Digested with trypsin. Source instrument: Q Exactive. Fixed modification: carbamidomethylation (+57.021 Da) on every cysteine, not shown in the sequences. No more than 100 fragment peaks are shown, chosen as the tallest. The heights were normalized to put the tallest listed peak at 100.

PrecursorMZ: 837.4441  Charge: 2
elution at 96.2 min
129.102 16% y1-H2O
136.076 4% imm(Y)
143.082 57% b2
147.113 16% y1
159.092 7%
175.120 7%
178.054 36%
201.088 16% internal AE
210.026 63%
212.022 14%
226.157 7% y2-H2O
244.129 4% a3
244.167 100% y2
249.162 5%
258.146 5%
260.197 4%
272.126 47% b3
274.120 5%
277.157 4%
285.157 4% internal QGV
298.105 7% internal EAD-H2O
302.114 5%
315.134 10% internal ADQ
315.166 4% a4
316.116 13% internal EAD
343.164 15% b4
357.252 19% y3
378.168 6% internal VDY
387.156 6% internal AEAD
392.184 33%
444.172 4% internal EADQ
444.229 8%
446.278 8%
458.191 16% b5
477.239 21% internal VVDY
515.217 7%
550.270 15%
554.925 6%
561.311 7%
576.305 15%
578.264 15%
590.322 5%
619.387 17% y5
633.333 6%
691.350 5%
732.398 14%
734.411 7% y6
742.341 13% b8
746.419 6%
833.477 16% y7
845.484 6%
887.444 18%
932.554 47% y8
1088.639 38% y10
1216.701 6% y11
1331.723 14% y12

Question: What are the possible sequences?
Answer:
1. AAEADQGVVVDYVIPK - 0.99

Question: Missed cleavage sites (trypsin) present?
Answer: None were missed.

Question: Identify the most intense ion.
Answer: The annotation at m/z 244.167 is y2, which stands for the last 2 residues (PK), charge 1+.